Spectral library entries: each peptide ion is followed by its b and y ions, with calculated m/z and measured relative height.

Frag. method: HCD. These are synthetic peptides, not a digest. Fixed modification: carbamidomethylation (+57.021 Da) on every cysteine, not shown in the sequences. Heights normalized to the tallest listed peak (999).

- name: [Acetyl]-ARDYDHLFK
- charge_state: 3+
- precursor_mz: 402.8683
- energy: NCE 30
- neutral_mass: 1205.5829
M/Z, Abund, Ion
147.113, 230, y1
270.156, 30, b2
272.666, 230, y4^2
294.181, 200, y2
330.179, 30, y5^2
385.183, 300, b3
400.670, 999, b6^2
407.265, 160, y3
411.711, 80, y6^2
457.212, 270, b7^2
469.224, 10, y7^2
530.746, 70, b8^2
544.324, 80, y4
547.275, 20, y8^2
548.246, 80, b4
659.351, 30, y5
663.273, 719, b5
800.332, 230, b6
913.416, 20, b7
$$$$

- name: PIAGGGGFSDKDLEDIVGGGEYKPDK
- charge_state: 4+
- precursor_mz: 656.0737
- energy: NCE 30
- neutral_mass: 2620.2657
M/Z, Abund, Ion
147.113, 50, y1
211.144, 230, b2
282.181, 100, b3
339.203, 30, b4
359.193, 190, y3
418.711, 50, y7^2
447.222, 110, y8^2
475.733, 240, y9^2
487.287, 50, y4
510.267, 40, b7
525.267, 190, y10^2
551.762, 70, b12^2
581.809, 30, y11^2
608.304, 70, b13^2
639.322, 10, y12^2
650.351, 100, y5
657.336, 70, b8
672.825, 100, b14^2
730.339, 999, b15^2
761.697, 10, y22^3
779.393, 40, y6
780.705, 30, y23^3
786.881, 180, b16^2
787.385, 150, b24^3
804.384, 190, y24^3
836.415, 90, y7
842.078, 20, y25^3
859.394, 50, b10
893.436, 170, y8
950.458, 919, y9
982.976, 40, y18^2
1049.526, 210, y10
1102.516, 30, b12
1459.670, 20, b15
$$$$

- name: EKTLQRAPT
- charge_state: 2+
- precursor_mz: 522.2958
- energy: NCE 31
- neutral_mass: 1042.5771
M/Z, Abund, Ion
120.066, 82, y1
217.118, 408, y2
258.145, 143, b2
288.155, 41, y3
343.203, 20, y6^2
359.193, 122, b3
444.257, 163, y4
457.775, 224, y8^2
462.767, 82, b8^2
572.315, 347, y5
685.399, 367, y6
756.436, 41, b6
786.447, 999, y7
827.473, 163, b7
$$$$

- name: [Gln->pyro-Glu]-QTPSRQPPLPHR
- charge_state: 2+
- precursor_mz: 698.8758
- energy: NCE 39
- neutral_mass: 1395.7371
M/Z, Abund, Ion
175.119, 969, y1
213.087, 30, b2
310.140, 30, b3
312.178, 70, y2
341.169, 30, b6^2
358.714, 80, y6^2
389.696, 120, b7^2
409.231, 450, y3
438.222, 30, b8^2
522.315, 30, y4
553.273, 380, b5
592.836, 90, y10^2
611.820, 40, b11^2
619.367, 260, y5
681.331, 440, b6
716.420, 999, y6
778.384, 30, b7
844.479, 240, y7
875.437, 30, b8
988.521, 569, b9
1085.574, 20, b10
1222.633, 210, b11
$$$$

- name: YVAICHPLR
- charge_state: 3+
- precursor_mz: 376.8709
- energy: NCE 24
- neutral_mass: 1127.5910
M/Z, Abund, Ion
175.119, 60, y1
193.132, 10, y3^2
261.661, 60, y4^2
263.139, 120, b2
288.203, 20, y2
334.176, 10, b3
341.676, 410, y5^2
385.256, 420, y3
398.218, 220, y6^2
433.737, 999, y7^2
483.271, 230, y8^2
522.315, 290, y4
682.345, 480, y5
795.429, 50, y6
866.466, 20, y7
$$$$

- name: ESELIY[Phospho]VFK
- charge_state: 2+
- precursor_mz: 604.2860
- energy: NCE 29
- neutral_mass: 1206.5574
M/Z, Abund, Ion
147.113, 80, y1
217.082, 80, b2
294.181, 140, y2
346.124, 110, b3
375.185, 70, y5^2
393.250, 120, y3
431.727, 130, y6^2
459.209, 40, b4
572.293, 10, b5
636.279, 999, y4
749.363, 849, y5
862.447, 470, y6
991.490, 120, y7
1078.522, 40, y8
$$$$

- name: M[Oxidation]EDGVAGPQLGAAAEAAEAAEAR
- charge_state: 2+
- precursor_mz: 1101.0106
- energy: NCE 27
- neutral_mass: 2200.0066
M/Z, Abund, Ion
175.119, 140, y1
246.156, 100, y2
392.112, 110, b3
446.236, 90, y4
449.134, 150, b4
517.273, 220, y5
548.202, 410, b5
619.239, 220, b6
646.315, 120, y6
676.261, 120, b7
717.353, 150, y7
763.384, 110, y16^2
788.390, 260, y8
791.895, 150, y17^2
827.413, 190, y18^2
901.372, 140, b9
917.432, 200, y9
988.469, 270, y10
1014.456, 270, b10
1059.506, 270, y11
1130.544, 220, y12
1187.565, 999, y13
1213.552, 80, b13
1300.649, 270, y14
1525.760, 689, y16
1582.782, 869, y17
1653.819, 739, y18
$$$$

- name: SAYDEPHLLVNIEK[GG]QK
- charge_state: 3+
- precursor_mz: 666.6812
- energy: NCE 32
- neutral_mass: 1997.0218
M/Z, Abund, Ion
147.113, 200, y1
159.076, 849, b2
275.171, 290, y2
517.309, 609, y3
646.352, 869, y4
668.391, 380, y10^2
716.917, 739, y11^2
759.436, 360, y5
781.438, 120, y12^2
838.952, 410, y13^2
873.479, 899, y6
913.405, 180, b8
920.484, 999, y14^2
972.547, 559, y7
1026.489, 130, b9
1085.631, 819, y8
1125.557, 110, b10
1198.715, 460, y9
1239.600, 110, b11
1335.774, 100, y10
$$$$

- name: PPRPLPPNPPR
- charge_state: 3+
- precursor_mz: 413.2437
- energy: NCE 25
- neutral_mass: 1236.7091
M/Z, Abund, Ion
175.119, 100, y1
185.116, 90, y3^2
195.113, 20, b2
224.637, 30, b4^2
272.172, 60, y2
281.179, 360, b5^2
290.664, 80, y5^2
329.705, 869, b6^2
339.190, 430, y6^2
351.214, 50, b3
369.224, 509, y3
378.232, 80, b7^2
435.253, 290, b8^2
444.259, 10, y8^2
448.267, 20, b4
483.267, 210, y4
522.309, 20, y9^2
561.351, 959, b5
570.835, 999, y10^2
580.320, 989, y5
658.404, 30, b6
677.373, 70, y6
869.499, 50, b8
887.510, 30, y8
$$$$

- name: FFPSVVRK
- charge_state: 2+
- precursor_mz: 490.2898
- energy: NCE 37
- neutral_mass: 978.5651
M/Z, Abund, Ion
147.113, 30, y1
294.695, 20, y5^2
295.144, 50, b2
303.214, 20, y2
343.221, 470, y6^2
402.282, 80, y3
416.756, 20, y7^2
501.351, 180, y4
588.383, 619, y5
685.436, 999, y6
832.504, 20, y7
$$$$

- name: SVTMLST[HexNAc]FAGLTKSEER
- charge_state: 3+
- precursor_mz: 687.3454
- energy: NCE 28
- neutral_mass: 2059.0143
M/Z, Abund, Ion
175.119, 90, y1
187.108, 999, b2
288.155, 549, b3
419.196, 110, b4
532.280, 130, b5
569.299, 140, y10^2
721.362, 340, y11^2
764.878, 589, y12^2
821.420, 699, y13^2
886.940, 539, y14^2
919.484, 160, y8
937.464, 989, y15^2
990.521, 170, y9
$$$$

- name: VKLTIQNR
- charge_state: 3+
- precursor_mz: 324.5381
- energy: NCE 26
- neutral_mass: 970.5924
M/Z, Abund, Ion
175.119, 150, y1
228.171, 20, b2
265.656, 10, y4^2
289.162, 150, y2
417.220, 380, y3
436.769, 999, y7^2
442.302, 80, b4
530.305, 40, y4
555.386, 10, b5
631.352, 70, y5
744.436, 30, y6
$$$$

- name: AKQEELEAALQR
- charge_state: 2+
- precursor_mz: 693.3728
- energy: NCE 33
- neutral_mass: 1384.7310
M/Z, Abund, Ion
175.119, 290, y1
200.139, 829, b2
303.178, 170, y2
328.198, 490, b3
400.735, 20, y7^2
416.262, 220, y3
457.241, 120, b4
487.299, 330, y4
558.336, 769, y5
586.283, 100, b5
593.807, 50, y10^2
657.854, 380, y11^2
687.378, 819, y6
699.367, 70, b6
800.462, 719, y7
828.410, 40, b7
899.447, 30, b8
929.505, 719, y8
970.484, 30, b9
1058.548, 999, y9
1083.568, 20, b10
1186.606, 829, y10
1211.627, 10, b11
$$$$